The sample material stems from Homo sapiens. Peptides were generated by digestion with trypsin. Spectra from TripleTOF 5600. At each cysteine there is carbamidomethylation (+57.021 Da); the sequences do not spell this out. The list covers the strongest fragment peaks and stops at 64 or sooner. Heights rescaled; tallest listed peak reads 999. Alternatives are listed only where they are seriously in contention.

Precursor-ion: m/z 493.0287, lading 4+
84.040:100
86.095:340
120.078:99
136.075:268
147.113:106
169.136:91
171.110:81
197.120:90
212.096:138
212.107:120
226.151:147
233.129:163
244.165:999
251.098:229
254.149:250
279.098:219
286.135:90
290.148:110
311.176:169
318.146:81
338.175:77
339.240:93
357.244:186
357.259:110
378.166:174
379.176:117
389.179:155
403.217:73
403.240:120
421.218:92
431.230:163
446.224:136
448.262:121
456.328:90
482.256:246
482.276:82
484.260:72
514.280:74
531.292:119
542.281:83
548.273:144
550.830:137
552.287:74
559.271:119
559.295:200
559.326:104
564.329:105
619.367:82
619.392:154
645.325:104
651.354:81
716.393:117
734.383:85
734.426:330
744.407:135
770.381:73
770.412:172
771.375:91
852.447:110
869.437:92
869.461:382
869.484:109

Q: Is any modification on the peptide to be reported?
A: None.

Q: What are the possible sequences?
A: {"IGPYQPNVPVGIDYVIPK": "99%"}

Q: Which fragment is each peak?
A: 147.11 y1, 244.17 y2, 357.24 y3, 619.39 y5, 550.83 y10++, 171.11 b2, 431.23 b4, 559.30 b5, 770.38 b7, 869.46 b8, 339.24 y3-H2O, 716.39 y6-H2O, 531.29 a5, 254.15 internal PVG, 318.15 internal GPY, 378.17 internal DYV, 645.33 internal PVGIDY, 86.10 Imm-L/I, 136.08 Imm-Y